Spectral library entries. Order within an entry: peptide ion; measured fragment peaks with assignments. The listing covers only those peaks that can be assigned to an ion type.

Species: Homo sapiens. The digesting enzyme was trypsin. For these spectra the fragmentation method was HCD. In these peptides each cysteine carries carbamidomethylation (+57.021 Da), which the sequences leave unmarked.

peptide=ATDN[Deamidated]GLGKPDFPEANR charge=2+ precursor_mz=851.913
175.121 [8] "y1"
186.125 [12] "internal GK"
299.211 [3] "internal LGK"
360.202 [8] "y3"
442.161 [3] "b5-H2O"
460.171 [3] "b5"
545.262 [4] "a6"
555.247 [8] "b6-H2O"
565.788 [4] "y10²⁺"
573.256 [5] "b6"
586.299 [20] "y5"
612.265 [5] "b7-H2O"
630.280 [4] "b7"
650.842 [33] "y12²⁺"
708.357 [20] "y13²⁺"
733.369 [41] "y6"
740.367 [5] "b8-H2O"
758.378 [8] "b8"
765.869 [8] "y14²⁺"
816.394 [3] "y15²⁺"
842.908 [15] "p-H2O²⁺"
848.398 [2] "y7"
928.431 [2] "y8-NH3"
945.451 [100] "y8"
970.461 [8] "b10"
1073.542 [6] "y9"
1130.571 [22] "y10"
1243.661 [3] "y11"
1415.696 [2] "y13"
Confidence in the match: confident